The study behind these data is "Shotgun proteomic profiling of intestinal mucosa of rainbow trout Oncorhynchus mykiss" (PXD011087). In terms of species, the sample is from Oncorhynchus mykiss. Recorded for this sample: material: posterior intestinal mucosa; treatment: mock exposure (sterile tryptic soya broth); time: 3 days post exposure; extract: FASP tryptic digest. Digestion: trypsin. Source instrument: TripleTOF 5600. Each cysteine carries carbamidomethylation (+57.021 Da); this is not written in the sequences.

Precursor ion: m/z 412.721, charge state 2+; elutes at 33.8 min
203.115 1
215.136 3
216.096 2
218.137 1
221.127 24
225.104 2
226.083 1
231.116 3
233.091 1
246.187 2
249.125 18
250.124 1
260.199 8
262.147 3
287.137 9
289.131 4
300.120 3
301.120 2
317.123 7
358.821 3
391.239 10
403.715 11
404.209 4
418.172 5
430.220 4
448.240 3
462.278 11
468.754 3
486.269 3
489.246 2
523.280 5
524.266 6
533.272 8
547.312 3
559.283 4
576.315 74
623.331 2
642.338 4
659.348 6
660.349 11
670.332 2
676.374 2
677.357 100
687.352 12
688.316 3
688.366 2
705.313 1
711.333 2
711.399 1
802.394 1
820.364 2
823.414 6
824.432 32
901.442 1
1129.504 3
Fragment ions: {"a2": 221.127, "b2-H2O": 231.116, "b2": 249.125, "y2": 260.199, "int TNA": 287.137, "y3": 391.239, "p-H2O++": 403.715, "p-NH3++": 404.209, "y4": 462.278, "y5-NH3": 559.283, "y5": 576.315, "y6-H2O": 659.348, "y6-NH3": 660.349, "y6": 677.357, "p": 824.432}
Assignment: FTNAMIK
Match probability: 99%
Modifications: none
Calculated mass: 823.4262 Da
Explained intensity: 72%
Backbone bonds with an ion: 5 of 6
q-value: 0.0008
Precursor neutral mass: 823.427 Da
Residues the ladder does not order: I6-K7